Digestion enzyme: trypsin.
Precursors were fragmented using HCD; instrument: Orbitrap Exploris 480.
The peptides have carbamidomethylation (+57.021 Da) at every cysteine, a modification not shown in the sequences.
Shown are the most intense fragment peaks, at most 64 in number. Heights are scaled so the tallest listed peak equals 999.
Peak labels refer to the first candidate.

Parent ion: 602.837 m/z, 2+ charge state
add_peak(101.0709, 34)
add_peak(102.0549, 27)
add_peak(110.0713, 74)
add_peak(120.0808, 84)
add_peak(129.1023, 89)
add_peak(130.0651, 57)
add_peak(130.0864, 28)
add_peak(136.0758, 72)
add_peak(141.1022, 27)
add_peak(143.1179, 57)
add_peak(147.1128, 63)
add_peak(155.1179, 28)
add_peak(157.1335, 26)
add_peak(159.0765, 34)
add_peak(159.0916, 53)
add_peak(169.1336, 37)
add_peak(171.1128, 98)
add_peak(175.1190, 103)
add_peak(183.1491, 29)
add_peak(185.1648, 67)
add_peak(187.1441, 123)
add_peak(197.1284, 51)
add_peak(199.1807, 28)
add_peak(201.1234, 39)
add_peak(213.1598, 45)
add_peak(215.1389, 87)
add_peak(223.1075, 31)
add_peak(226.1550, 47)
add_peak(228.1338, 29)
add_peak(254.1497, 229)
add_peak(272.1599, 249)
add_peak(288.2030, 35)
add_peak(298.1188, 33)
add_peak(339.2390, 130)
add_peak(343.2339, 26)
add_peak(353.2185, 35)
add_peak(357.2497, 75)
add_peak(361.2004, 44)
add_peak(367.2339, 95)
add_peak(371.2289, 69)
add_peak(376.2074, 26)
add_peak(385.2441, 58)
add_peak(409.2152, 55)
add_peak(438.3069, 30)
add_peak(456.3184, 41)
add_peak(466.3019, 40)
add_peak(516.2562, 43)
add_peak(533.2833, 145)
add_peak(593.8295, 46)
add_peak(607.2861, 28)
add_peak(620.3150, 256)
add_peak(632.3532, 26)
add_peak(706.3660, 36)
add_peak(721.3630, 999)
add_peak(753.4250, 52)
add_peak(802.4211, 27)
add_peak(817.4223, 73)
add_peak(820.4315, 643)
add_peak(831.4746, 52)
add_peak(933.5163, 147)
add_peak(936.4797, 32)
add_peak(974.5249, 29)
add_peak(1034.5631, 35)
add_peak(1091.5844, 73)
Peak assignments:
721.36  y6+
820.43  y7+
620.32  y5+
272.16  b3+
254.15  b3-H2O+
933.52  y8+
533.28  y4+
187.14  int TL-CO
175.12  y1+
171.11  b2+
367.23  b4-H2O+
215.14  int TL
120.08  F immonium
357.25  a4+
1091.58  y10+
371.23  int GTLV
185.16  int LV-CO
385.24  b4+
143.12  a2+
197.13  int TL-H2O
593.83  prec-H2O++
213.16  int LV
516.26  y4-NH3+
466.30  b5-H2O+
201.12  int VT
1034.56  y9+
159.08  int GT
802.42  y7-H2O+
Plausible peptides:
* LGTLVTSPNFR [99%]
Modifications: none
Monoisotopic mass: 1203.6612 Da
Matched intensity: 72%
Cleavages seen: 8 of 10
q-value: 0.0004
Stretches of unproven order: P8-F10